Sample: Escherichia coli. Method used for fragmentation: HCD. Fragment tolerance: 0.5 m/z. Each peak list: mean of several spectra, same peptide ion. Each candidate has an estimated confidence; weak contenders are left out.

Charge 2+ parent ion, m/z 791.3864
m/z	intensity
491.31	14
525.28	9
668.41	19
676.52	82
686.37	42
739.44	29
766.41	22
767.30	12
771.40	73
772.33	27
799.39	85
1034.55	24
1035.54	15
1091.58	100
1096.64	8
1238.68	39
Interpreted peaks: b4+ at 491.31 | y6-H2O+ at 668.41 | y12++ at 676.52 | y6+ at 686.37 | y7-NH3+ at 766.41 | y7-NH3+ 13C at 767.30 | a7+ at 771.40 | b7+ at 799.39 | y9+ at 1034.55 | y9+ 13C at 1035.54 | y10+ at 1091.58 | y11+ at 1238.68
Matches:
#1 DDLFGNHPLTPEAR (confident)
Modified residues: none
Matched intensity: 88%
Bonds covered: 6 of 13
Residues the ladder does not order: N6-H7, L9-R14